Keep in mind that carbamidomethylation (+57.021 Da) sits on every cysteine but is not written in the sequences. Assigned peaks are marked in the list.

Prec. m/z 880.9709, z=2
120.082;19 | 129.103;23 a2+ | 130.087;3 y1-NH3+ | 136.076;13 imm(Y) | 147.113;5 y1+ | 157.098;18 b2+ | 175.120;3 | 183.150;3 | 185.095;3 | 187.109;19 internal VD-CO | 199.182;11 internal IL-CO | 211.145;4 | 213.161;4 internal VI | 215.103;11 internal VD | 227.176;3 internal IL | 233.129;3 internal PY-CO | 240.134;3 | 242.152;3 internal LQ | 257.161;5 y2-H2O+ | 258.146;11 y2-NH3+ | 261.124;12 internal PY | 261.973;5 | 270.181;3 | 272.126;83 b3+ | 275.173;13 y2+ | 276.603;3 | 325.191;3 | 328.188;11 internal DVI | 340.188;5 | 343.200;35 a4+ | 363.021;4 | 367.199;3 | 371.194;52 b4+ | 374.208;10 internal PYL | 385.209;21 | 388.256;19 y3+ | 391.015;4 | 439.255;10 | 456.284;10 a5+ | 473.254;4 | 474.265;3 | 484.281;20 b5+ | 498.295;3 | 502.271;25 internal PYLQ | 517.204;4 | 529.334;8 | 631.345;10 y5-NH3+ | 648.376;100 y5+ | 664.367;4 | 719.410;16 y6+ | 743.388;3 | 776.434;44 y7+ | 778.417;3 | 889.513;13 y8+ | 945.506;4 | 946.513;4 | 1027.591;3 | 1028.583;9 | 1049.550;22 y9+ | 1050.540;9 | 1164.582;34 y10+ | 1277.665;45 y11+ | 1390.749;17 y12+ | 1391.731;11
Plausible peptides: {"GVDVILDCIGAPYLQK": 0.99}
Modifications: only the fixed ones
Elemental formula: C79H129N19O24S
Theoretical neutral mass: 1759.9179 Da
Intensity explained: 81%
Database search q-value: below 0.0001
Order taken from the database: G1-V2, P12-Y13

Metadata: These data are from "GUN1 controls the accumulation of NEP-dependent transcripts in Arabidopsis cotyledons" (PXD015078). Biological source: Arabidopsis thaliana. Soluble protein extracts from 6-day-old seedlings grown on plates with or without the plastid translation inhibitor lincomycin were analysed by DDA proteomics to find chloroplast transit peptide fragments. Wild type and gun1 mutants were compared; the runs here are wild type (Col-0) only. Soluble proteins from ground 6 DAS seedlings in HEPES buffer, short SDS-PAGE, in-gel trypsin digestion; nanoLC on a 40 cm C18 column, 60 min gradient, Q Exactive HF DDA (top 30). Sample details: strain: Col-0; genotype: wild type; material: seedlings (cotyledons); treatment: lincomycin; time: 6 days after sowing; extract: soluble protein fraction. The digestion used trypsin.